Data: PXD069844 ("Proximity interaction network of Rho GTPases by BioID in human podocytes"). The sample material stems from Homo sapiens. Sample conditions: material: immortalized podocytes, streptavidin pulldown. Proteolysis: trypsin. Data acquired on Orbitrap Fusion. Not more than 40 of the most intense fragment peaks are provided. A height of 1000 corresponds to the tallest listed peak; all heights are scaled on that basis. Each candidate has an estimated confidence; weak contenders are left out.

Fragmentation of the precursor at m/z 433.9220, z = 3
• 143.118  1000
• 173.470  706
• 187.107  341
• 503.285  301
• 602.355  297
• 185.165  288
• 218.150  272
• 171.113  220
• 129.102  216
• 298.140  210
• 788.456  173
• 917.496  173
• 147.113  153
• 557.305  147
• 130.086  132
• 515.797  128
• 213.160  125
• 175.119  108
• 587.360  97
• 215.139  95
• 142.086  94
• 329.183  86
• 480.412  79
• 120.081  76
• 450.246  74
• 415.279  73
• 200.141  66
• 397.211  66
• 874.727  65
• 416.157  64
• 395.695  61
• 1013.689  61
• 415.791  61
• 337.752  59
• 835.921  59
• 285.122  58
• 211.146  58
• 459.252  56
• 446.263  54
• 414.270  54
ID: GIVLEK[+58.0055]VGVEAK
P(correct): 75%
Not ruled out: nothing close
Matched peaks:
  147.113 y1
  218.150 y2
  446.263 y4
  503.285 y5
  602.355 y6
  788.456 y7
  917.496 y8
  459.252 y8++
  515.797 y9++
  171.113 b2
  129.102 y1-H2O
  130.086 y1-NH3
  200.141 y2-H2O
  329.183 y3-H2O
  450.246 y8-H2O++
  143.118 a2
  185.165 int. IV-CO
  213.160 int. IV